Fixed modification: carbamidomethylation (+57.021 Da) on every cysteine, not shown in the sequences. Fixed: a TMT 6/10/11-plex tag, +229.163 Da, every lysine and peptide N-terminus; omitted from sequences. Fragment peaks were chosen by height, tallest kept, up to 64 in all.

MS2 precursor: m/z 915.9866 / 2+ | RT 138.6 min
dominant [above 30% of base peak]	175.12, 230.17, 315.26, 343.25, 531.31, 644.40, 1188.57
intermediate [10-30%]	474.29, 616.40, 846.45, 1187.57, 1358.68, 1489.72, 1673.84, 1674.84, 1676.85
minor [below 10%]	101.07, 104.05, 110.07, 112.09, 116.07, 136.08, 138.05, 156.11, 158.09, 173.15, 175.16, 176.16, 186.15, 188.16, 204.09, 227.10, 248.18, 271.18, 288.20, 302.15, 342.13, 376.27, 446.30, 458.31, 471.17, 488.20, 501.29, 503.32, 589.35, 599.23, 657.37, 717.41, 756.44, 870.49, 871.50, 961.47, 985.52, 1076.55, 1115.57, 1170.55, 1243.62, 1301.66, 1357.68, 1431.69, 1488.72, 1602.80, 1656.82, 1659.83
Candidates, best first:
1) IMGIPEDEQMGLLR	99%
Modifications: only the fixed ones; Calculated mass: 1829.9582 Da; Mass error: +0.2 ppm; Share of listed intensity explained: 71%; Bonds covered: 11 of 13; Protein: Myosin-9 (Myh9, Q8VDD5); Protein's organism: Mus musculus; Observed mass: 1829.959 Da; Order not fixed by the main ion series: P5-E6, G11-L12
Fragment annotation:
- 101.07: imm(Q)
- 104.05: imm(M)
- 112.09: imm(R-NH3)
- 158.09: y1-NH3+
- 175.12: y1+
- 227.10: internal PE
- 230.17: intact tag
- 271.18: y2-NH3+
- 288.20: y2+
- 302.15: internal MGI
- 315.26: a1+
- 342.13: internal PED
- 343.25: b1+
- 446.30: a2+
- 458.31: y4+
- 471.17: internal PEDE
- 474.29: b2+
- 503.32: a3+
- 531.31: b3+
- 589.35: y5+
- 599.23: internal PEDEQ
- 616.40: a4+
- 644.40: b4+
- 717.41: y6+
- 846.45: y7+
- 870.49: b6+
- 871.50: b6+ isotope
- 961.47: y8+
- 985.52: b7+
- 1170.55: y10-NH3+
- 1187.57: y10+
- 1357.68: y12+
- 1488.72: y13+

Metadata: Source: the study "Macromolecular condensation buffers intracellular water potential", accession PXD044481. Sample organism: Mus musculus. The sample: material: primary lung fibroblasts; tmt channels: control, hypoosmotic, hyperosmotic, low temperature, high temperature (duplicates) mixed in one run. Cleavage enzyme: trypsin. Instrument used: Q Exactive. Fragmentation used: HCD.